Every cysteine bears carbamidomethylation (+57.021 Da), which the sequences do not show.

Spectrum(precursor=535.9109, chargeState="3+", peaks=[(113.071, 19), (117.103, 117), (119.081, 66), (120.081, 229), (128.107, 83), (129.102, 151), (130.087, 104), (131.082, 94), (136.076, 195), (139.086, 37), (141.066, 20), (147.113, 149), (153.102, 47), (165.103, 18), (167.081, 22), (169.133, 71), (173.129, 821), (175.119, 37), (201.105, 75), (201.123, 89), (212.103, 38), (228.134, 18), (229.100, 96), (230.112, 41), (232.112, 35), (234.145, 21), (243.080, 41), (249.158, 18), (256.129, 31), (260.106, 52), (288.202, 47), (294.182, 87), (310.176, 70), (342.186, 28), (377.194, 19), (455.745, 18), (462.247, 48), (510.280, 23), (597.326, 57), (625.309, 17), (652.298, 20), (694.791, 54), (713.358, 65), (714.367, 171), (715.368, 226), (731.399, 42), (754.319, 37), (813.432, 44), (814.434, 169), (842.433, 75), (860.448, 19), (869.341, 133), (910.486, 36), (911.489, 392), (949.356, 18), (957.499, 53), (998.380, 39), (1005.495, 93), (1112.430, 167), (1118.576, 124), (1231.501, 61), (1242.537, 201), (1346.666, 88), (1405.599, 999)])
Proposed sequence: SIYGDRFDDENFK
Reliability: 90%
Modified residues: none; Theoretical neutral mass: 1604.7107 Da; Error: +0.1 ppm; Share of listed intensity explained: 47%; Cleavages seen: 5 of 12; Protein: Peptidyl-prolyl cis-trans isomerase (NEMVEDRAFT_v1g215109, A7SNV4); Residues: 109-121; Species: Nematostella vectensis
Peak labels:
120.08 F immonium
129.10 y1-H2O
130.09 y1-NH3
136.08 Y immonium
147.11 y1
173.13 a2
201.12 b2
294.18 y2
652.30 y5
694.79 y11-NH3++
1242.54 y10
1405.60 y11

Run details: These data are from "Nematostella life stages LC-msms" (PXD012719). organism=Nematostella vectensis. Protein digestion was performed with trypsin. Data were collected on Q Exactive. Multiply charged fragments may be listed at their singly charged m/z, since the data were charge-deconvoluted.